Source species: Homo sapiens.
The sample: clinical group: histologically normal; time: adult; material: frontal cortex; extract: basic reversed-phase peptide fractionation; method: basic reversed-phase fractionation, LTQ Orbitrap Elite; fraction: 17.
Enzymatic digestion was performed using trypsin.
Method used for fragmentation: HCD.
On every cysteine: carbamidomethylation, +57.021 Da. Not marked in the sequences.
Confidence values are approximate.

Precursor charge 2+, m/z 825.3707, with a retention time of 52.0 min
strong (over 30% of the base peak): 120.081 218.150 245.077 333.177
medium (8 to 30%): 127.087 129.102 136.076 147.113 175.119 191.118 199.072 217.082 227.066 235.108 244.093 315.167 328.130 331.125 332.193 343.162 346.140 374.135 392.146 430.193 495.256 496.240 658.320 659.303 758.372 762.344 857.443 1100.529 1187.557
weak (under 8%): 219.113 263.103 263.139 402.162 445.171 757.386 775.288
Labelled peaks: y(1) (147.113), y(2) (218.150), y(3) (333.177), y(4) (496.240), y(5) (659.303), y(6) (758.372), y(7) (857.443), y(9) (1100.529), y(10) (1187.557), b(2) (245.077), b(3) (392.146), y(1)-H2O (129.102), y(3)-H2O (315.167), b(2)-H2O (227.066), b(3)-H2O (374.135), b(4)-H2O (445.171), b(7)-H2O (775.288), a(2) (217.082), internal-FA-CO (191.118), internal-FA (219.113), internal-DF-CO (235.108), internal-NE (244.093), internal-DF (263.103), internal-VY (263.139), internal-SNE (331.125), internal-NEV (343.162), internal-ASNE (402.162), internal-SNEV (430.193), imm(F) (120.081), imm(Y) (136.076)
Likeliest peptide: EDFASNEVVYYN[+0.9840]AK, probability 99%
Modified residues: deamidation on N12
Elemental formula: C74H104N16O27
Calculated mass: 1648.7257 Da
Protein's organism: Homo sapiens
Measured neutral mass: 1648.727 Da
Stretches of unproven order: E1-D2, N6-E7